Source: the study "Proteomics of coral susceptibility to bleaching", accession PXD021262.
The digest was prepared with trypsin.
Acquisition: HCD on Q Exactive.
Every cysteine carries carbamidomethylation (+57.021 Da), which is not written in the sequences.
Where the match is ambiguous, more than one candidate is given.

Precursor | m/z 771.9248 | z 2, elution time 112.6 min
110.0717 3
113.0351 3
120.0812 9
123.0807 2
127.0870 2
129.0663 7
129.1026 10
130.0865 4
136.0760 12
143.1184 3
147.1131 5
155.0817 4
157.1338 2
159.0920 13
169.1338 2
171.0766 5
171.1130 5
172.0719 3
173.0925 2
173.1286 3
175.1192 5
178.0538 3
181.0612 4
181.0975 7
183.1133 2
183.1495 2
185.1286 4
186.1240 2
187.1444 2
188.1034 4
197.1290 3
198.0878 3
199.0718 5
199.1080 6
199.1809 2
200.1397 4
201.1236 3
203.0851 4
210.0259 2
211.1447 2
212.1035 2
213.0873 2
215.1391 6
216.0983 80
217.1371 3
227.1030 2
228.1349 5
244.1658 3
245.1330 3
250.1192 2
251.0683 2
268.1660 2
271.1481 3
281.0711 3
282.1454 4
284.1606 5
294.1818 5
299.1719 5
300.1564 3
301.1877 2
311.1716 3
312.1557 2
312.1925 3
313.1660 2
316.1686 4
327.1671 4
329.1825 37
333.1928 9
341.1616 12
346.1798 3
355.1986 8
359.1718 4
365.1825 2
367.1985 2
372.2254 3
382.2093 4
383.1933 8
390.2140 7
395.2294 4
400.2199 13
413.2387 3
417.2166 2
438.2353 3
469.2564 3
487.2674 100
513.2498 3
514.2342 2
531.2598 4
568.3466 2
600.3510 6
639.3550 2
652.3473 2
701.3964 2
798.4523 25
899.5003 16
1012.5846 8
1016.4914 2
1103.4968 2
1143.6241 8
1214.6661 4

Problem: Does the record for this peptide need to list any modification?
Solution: Modifications to report: none.

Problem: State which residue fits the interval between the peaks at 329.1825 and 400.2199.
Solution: The two peaks differ by 71.0374; this matches alanine (A), residue mass 71.0371.

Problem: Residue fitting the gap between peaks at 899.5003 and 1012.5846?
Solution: The two peaks differ by 113.0843; this matches leucine or isoleucine (L/I), residue mass 113.0841.

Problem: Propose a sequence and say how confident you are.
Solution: TNLAMITPTIPGWK
Conf.: almost certain

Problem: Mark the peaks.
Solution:
147.1131  y(1)
333.1928  y(2)
390.2140  y(3)
487.2674  y(4)
600.3510  y(5)
701.3964  y(6)
798.4523  y(7)
899.5003  y(8)
1012.5846  y(9)
1143.6241  y(10)
1214.6661  y(11)
216.0983  b(2)
329.1825  b(3)
400.2199  b(4)
531.2598  b(5)
129.1026  y(1)-H2O
130.0865  y(1)-NH3
316.1686  y(2)-NH3
469.2564  y(4)-H2O
198.0878  b(2)-H2O
199.0718  b(2)-NH3
311.1716  b(3)-H2O
312.1557  b(3)-NH3
382.2093  b(4)-H2O
383.1933  b(4)-NH3
513.2498  b(5)-H2O
514.2342  b(5)-NH3
188.1034  a(2)
301.1877  a(3)
372.2254  a(4)
127.0870  PG-CO internal
155.0817  PG internal
157.1338  LA-CO internal
171.1130  TP-CO internal
181.0975  TP-H2O internal
183.1495  IP-CO internal
185.1286  LA internal
187.1444  IT-CO internal
197.1290  IT-H2O internal
199.1080  TP internal
200.1397  NL-CO internal
203.0851  AM internal
211.1447  IP internal
215.1391  IT internal
217.1371  MI-CO internal
228.1349  NL internal
245.1330  MI internal
268.1660  IPG internal
282.1454  TPT-H2O internal
294.1818  ITP-H2O internal
299.1719  NLA internal
300.1564  TPT internal
312.1925  ITP internal
341.1616  PGW internal
346.1798  MIT internal
413.2387  ITPT internal
417.2166  AMIT internal
652.3473  PTIPGW internal
159.0920  W immonium

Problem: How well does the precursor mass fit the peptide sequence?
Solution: The computed m/z is 771.9211; the error is therefore +4.8 ppm.

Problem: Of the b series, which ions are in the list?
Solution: b2, b3, b4 and b5.

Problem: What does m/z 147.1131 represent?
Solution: The ion at m/z 147.1131 is y(1), corresponding to the last residue (K), charge 1+.